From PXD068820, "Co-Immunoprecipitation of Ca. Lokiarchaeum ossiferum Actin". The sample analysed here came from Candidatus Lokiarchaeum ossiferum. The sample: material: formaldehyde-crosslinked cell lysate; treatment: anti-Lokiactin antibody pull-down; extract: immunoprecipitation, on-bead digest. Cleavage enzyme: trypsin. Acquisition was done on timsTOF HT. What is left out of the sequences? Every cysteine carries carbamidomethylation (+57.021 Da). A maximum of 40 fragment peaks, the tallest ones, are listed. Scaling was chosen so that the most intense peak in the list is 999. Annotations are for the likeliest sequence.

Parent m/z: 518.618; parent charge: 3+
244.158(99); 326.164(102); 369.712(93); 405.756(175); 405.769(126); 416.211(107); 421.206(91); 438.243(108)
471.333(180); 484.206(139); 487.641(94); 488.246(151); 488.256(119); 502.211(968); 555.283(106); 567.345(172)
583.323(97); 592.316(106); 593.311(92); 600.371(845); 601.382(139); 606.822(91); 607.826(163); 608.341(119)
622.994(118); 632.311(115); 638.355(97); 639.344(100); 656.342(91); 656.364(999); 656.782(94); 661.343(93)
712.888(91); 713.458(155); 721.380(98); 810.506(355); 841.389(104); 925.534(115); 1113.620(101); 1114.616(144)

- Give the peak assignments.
  656.364: y12++
502.211: int PTSTD
600.371: y5
810.506: y7
471.333: y4
405.756: y7++
567.345: int PIEVK
607.826: y11++
713.458: y6
925.534: y8
841.389: b8
1113.620: y10

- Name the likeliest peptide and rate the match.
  {"IEPTSTDPIEVKPK": "99%"}

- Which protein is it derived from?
  IFT52 GIFT domain-containing protein (NEF87_003477, A0ABY6HUI4), residues 408 to 421.

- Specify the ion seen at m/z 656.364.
  At m/z 656.364 the ion is y12++, which denotes the last 12 residues (PTSTDPIEVKPK), charge 2+.